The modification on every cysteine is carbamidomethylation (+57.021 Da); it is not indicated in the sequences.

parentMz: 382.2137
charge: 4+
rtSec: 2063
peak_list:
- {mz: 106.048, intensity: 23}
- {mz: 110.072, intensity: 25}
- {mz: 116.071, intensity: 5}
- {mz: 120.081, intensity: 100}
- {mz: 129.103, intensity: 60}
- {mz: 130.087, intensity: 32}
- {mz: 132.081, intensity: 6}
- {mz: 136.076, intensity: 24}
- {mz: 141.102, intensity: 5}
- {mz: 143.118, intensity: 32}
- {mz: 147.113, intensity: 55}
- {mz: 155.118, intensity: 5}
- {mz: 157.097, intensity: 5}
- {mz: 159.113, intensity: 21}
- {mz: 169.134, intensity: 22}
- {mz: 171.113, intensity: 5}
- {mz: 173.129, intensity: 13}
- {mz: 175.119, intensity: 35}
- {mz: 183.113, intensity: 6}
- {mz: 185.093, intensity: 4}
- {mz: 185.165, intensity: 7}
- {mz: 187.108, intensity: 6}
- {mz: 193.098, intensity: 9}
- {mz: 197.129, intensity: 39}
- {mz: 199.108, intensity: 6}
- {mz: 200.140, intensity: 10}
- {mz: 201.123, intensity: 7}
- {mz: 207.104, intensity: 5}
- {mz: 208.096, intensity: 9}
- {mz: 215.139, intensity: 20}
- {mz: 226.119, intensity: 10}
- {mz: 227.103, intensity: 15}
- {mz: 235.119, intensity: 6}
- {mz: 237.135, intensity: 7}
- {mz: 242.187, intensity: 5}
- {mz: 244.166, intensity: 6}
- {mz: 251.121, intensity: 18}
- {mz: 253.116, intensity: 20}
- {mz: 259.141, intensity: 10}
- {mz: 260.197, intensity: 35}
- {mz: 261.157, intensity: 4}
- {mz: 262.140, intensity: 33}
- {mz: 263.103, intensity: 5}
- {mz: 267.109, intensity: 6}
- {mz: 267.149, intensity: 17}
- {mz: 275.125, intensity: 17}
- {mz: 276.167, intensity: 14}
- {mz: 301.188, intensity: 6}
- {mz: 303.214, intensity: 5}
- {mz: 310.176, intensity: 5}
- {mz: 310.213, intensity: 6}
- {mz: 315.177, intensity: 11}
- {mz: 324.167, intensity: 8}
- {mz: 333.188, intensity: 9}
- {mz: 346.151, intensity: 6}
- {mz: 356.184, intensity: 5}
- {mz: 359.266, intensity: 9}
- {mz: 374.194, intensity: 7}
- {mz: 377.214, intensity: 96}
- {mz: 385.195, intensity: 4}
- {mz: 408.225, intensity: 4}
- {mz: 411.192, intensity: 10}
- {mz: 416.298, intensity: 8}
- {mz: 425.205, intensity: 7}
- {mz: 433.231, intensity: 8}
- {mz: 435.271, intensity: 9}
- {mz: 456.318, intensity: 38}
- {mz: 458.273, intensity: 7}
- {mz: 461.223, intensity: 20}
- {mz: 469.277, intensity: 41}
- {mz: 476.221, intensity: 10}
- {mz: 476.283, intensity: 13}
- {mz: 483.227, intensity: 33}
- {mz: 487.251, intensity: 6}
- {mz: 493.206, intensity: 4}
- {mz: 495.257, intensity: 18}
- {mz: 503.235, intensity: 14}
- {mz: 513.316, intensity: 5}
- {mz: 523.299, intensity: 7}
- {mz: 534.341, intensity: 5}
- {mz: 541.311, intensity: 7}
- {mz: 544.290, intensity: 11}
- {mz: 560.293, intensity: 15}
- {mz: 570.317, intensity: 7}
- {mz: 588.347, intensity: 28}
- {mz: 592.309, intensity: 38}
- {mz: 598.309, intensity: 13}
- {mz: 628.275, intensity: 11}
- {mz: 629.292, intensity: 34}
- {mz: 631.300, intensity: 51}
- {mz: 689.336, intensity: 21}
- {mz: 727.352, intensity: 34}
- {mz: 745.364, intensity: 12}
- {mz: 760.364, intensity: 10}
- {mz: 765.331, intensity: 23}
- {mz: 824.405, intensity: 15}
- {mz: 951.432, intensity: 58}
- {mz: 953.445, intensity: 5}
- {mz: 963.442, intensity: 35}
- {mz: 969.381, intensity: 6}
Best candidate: EIVHHEPEVPVIK
Confidence: 90%
Chemical formula: C70H112N18O20; Theoretical neutral mass: 1524.8300 Da; Mass error: -2.8 ppm; Explained intensity: 21%; Backbone bonds with an ion: 5 of 12; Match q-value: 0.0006; From protein: 60S ribosomal protein L7a (A0A3Q0KV34); Organism: Schistosoma mansoni; Observed mass: 1524.826 Da; Order taken from the database: E1-E6, P7-V9
Assigned peaks: y1-H2O 129.10, y1 147.11, y4 456.32, y2 260.20, b6-H2O 727.35, y1-NH3 130.09, immonium H 110.07, a2 215.14, b7-H2O 824.41, b5-H2O 598.31, b6 745.36, y3 359.27, b8-H2O 953.45, y2-H2O 242.19

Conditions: Sample source (organism): Schistosoma mansoni. Sample details: material: esophageal fragment; time: adult, 45 days after mouse infection. The enzyme used for digestion was trypsin.